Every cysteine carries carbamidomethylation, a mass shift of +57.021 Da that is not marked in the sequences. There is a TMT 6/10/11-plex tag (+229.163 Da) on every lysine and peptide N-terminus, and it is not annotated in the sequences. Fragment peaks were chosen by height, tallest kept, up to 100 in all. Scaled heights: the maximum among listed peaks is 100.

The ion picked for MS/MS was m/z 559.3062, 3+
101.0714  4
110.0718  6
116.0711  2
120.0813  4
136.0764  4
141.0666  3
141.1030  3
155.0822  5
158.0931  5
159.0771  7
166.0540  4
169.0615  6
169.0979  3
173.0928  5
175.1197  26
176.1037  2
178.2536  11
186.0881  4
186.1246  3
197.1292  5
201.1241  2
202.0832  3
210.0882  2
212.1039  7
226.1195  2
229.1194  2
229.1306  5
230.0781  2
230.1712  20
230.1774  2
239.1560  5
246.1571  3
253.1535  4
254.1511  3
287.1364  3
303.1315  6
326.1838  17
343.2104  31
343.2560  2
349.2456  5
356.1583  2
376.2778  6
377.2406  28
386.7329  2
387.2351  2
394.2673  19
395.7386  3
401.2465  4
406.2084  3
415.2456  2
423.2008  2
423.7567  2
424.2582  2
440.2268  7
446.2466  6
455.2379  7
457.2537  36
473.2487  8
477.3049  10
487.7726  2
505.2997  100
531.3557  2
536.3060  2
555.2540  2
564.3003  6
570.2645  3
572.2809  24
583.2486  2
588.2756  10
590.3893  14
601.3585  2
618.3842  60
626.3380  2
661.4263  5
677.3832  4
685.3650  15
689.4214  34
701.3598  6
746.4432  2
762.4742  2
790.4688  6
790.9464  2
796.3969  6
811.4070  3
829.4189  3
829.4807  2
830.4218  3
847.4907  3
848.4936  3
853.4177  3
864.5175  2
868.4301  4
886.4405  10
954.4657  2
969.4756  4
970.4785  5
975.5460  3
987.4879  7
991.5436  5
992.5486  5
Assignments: nothing assigned
Best hit: unidentified

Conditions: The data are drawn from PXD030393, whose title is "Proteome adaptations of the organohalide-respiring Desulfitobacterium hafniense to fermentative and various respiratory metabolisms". Taxon: Desulfitobacterium hafniense DCB-2. Conditions of this sample: strain: DCB-2; material: cells; extract: OFF-Gel peptide fraction; fraction: 05. Protease: trypsin. Note that the data were acquired on Orbitrap Fusion Lumos with HCD fragmentation.